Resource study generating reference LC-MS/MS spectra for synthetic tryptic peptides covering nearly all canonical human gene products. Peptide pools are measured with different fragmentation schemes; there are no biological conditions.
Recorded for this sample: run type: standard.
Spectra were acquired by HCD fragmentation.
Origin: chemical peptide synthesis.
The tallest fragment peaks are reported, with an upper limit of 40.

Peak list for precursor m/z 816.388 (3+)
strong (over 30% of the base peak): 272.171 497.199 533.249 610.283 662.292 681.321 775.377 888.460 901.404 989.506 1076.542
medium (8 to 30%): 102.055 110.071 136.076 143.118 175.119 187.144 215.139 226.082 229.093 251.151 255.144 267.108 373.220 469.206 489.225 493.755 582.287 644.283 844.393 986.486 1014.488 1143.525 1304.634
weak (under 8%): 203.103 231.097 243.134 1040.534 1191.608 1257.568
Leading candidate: TEEHLAYGIENNSTLLEC(+57.02)TPR, near certain
Molecular formula: C103H163N29O38S; Calculated monoisotopic mass: 2446.1435 Da; Precursor neutral mass: 2446.142 Da; Residues the ladder does not order: T1-E2, E3-H4, Y7-G8
Ion assignments: 102.055 (E immonium), 110.071 (H immonium), 136.076 (Y immonium), 175.119 (y1), 187.144 (internal TL-CO), 203.103 (a2), 215.139 (internal TL), 229.093 (internal NN), 231.097 (b2), 243.134 (internal IE), 251.151 (internal HL), 255.144 (y2-NH3), 267.108 (internal EH), 272.171 (y2), 373.220 (y3), 469.206 (a4), 497.199 (b4), 533.249 (y4), 582.287 (a5), 610.283 (b5), 644.283 (y5-H2O), 662.292 (y5), 681.321 (b6), 775.377 (y6), 888.460 (y7), 901.404 (b8), 989.506 (y8), 1014.488 (b9), 1076.542 (y9), 1143.525 (b10), 1257.568 (b11), 1304.634 (y11)